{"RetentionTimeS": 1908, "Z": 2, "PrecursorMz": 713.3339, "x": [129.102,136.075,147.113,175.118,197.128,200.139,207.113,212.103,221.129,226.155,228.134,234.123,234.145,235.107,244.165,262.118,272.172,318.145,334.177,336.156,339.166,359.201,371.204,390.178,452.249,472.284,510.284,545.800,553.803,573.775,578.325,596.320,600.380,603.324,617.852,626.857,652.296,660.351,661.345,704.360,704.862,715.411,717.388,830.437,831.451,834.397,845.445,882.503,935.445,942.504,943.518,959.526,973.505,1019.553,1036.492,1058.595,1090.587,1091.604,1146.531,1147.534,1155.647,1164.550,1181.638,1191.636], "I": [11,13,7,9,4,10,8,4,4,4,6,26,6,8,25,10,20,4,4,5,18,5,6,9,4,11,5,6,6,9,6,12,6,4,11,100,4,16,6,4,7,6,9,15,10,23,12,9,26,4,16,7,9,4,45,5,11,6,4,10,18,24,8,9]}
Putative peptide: NFQTTC(pam)GMSLPR
Confidence: fairly high
Chemical formula: C59H96N18O19S2 | Monoisotopic mass: 1424.6541 Da | Bonds covered: 9 of 11 | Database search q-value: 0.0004 | Taxon: Homo sapiens | Neutral mass: 1424.653 Da | Residues whose order the peaks leave open: N1-F2, S9-L10
Assigned peaks:
- y1, 175.12
- y2, 272.17
- y4, 472.28
- y5, 603.32
- y6, 660.35
- y7, 834.40
- y8, 935.45
- y9, 1036.49
- y10, 1164.55
- b2, 262.12
- b3, 390.18
- y10-H2O, 1146.53
- y10-NH3, 1147.53
- y10-H2O++, 573.78
- a2, 234.12

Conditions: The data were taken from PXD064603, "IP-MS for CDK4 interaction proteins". The sample was obtained from Homo sapiens. The sample: strain: HEK-293T; material: cells; genotype: Flag-CDK4 overexpression; treatment: anti-Flag immunoprecipitation; time: 48 h after transfection; extract: Flag M2-agarose pull-down, SDS-PAGE. Digest: trypsin. Instrument used: Orbitrap Fusion Lumos. Fragmentation used: HCD.